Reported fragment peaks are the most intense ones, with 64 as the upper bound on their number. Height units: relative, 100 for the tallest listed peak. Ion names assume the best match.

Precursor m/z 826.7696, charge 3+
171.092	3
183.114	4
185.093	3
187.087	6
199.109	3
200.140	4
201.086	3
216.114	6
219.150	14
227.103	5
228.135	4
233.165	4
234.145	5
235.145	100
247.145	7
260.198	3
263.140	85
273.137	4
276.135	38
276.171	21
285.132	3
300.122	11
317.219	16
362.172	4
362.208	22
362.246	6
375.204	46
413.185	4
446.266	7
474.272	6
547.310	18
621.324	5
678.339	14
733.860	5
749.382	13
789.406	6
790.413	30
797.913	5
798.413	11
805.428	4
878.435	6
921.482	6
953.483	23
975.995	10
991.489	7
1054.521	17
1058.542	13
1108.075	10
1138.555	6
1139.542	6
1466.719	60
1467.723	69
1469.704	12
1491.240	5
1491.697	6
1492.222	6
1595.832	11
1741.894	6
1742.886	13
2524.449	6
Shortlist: no reliable match
Neutral mass: 2477.287 Da

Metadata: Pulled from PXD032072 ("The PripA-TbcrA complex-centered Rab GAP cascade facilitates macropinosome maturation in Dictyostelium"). Sample from Dictyostelium discoideum. The proteins underwent trypsin digestion. For these measurements the instrument was Q Exactive and fragmentation was done by HCD.